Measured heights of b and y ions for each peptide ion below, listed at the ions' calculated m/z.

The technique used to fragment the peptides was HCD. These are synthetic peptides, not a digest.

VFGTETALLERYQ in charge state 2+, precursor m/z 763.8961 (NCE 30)
147.076 17 y1
247.144 52 b2
304.166 25 b3
310.140 15 y2
405.213 10 b4
466.241 33 y3
534.256 4 b5
595.283 65 y4
609.330 2 b11^2+
635.304 2 b6
706.341 6 b7
708.367 92 y5
714.362 4 y12^2+
819.425 4 b8
821.452 85 y6
892.489 73 y7
993.536 90 y8
1122.579 49 y9
1217.652 8 b11
1223.627 19 y10
1280.648 100 y11
1380.716 2 b12
1427.717 7 y12

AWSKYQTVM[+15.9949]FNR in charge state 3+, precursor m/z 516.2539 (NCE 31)
175.119 14 y1
258.124 69 b2
289.162 10 y2
292.136 14 y4^2+
341.671 5 y5^2+
345.156 3 b3
382.690 2 b6^2+
392.195 1 y6^2+
433.214 3 b7^2+
436.230 41 y3
456.224 1 y7^2+
537.755 4 y8^2+
583.266 96 y4
601.803 16 y9^2+
636.314 23 b5
645.319 100 y10^2+
682.334 25 y5
738.359 13 y11^2+
764.373 5 b6
783.382 30 y6
865.420 12 b7
911.440 25 y7
1074.504 35 y8

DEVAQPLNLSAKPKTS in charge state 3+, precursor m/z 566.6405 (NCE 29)
106.050 29 y1
207.098 32 y2
245.077 100 b2
344.145 32 b3
415.182 11 b4
416.250 2 y8^2+
432.245 16 y4
473.272 4 y9^2+
529.814 4 y10^2+
543.241 2 b5
560.340 5 y5
578.340 84 y11^2+
631.377 6 y6
642.370 7 y12^2+
677.888 18 y13^2+
718.409 13 y7
727.422 8 y14^2+
831.493 5 y8
945.536 10 y9
1155.673 14 y11

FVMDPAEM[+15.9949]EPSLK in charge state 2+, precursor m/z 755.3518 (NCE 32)
147.113 8 y1
247.144 89 b2
260.197 5 y2
347.229 3 y3
378.185 3 b3
444.282 59 y4
493.212 11 b4
509.250 76 y9^2+
566.763 4 y10^2+
573.324 7 y5
720.360 15 y6
849.402 17 y7
920.439 20 y8
1017.492 100 y9
1132.519 26 y10
1263.560 32 y11

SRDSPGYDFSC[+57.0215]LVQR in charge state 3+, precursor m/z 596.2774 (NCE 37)
175.119 36 y1
244.140 3 b2
272.130 2 b5^2+
300.640 3 b6^2+
303.178 27 y2
338.184 3 y5^2+
359.167 10 b3
381.700 2 y6^2+
382.172 5 b7^2+
402.246 44 y3
439.686 6 b8^2+
446.199 23 b4
513.220 3 b9^2+
515.330 42 y4
600.274 64 b6
675.361 55 y5
762.393 81 y6
878.364 100 b8
909.461 24 y7
1024.488 17 y8
1112.464 3 b10

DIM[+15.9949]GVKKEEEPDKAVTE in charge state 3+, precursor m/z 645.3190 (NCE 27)
148.060 62 y1
229.118 34 b2
249.108 100 y2
348.177 5 y3
376.154 27 b3
380.198 31 y7^2+
433.175 11 b4
459.242 7 b8^2+
523.763 8 b9^2+
532.244 8 b5
588.284 44 b10^2+
636.811 15 b11^2+
637.809 9 y11^2+
662.336 10 y6
694.324 12 b12^2+
701.857 19 y12^2+
751.391 4 y13^2+
758.372 16 b13^2+
759.388 72 y7
779.902 70 y14^2+
788.433 9 b7
793.890 29 b14^2+
843.424 76 b15^2+
853.419 54 y15^2+
888.431 8 y8
893.948 23 b16^2+
1017.474 6 y9
1046.519 8 b9
1175.561 7 b10

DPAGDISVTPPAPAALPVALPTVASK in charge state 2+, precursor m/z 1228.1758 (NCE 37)
147.113 2 y1
213.087 12 b2
234.145 7 y2
284.124 20 b3
305.182 13 y3
341.146 100 b4
404.250 7 y4
456.173 69 b5
569.257 28 b6
602.351 57 y6
656.289 12 b7
715.435 12 y7
755.357 4 b8
786.472 10 y8
800.477 7 y17^2+
856.405 5 b9
982.593 22 y10
1000.593 1 y21^2+
1095.677 3 y11
1166.714 2 y12
1334.804 5 y14
1405.841 1 y15
1502.894 2 y16
1599.947 12 y17
1700.995 1 y18

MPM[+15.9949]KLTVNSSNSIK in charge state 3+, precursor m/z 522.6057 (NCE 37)
147.113 59 y1
260.197 20 y2
347.229 21 y3
376.136 13 b3
461.272 20 y4
548.304 44 y5
595.841 11 y11^2+
635.336 79 y6
669.358 5 y12^2+
717.885 13 y13^2+
749.379 100 y7
848.447 29 y8
931.474 11 b8
949.495 54 y9
1062.579 38 y10
1190.674 17 y11

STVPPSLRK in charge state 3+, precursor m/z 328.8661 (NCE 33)
147.113 11 y1
189.087 10 b2
300.695 22 y5^2+
303.214 2 y2
349.221 32 y6^2+
416.298 5 y3
503.330 22 y4
600.383 100 y5
697.436 14 y6

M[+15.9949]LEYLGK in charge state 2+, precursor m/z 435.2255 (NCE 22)
147.113 8 y1
204.134 46 y2
261.127 28 b2
305.166 1 y5^2+
317.218 13 y3
390.169 17 b3
480.282 35 y4
553.233 9 b4
609.324 100 y5
666.317 5 b5
722.408 28 y6

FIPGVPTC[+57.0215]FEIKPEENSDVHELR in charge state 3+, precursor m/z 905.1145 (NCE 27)
261.160 12 b2
288.203 4 y2
514.302 7 b5
653.373 5 y5
662.810 11 y11^2+
726.857 4 y12^2+
783.400 4 y13^2+
855.432 2 y7
921.455 2 y15^2+
1001.470 7 y16^2+
1051.994 4 y17^2+
1098.517 2 y9
1100.521 100 y18^2+
1150.055 2 y19^2+
1178.566 7 y20^2+
1227.092 63 y21^2+
1324.613 14 y11
1452.708 4 y12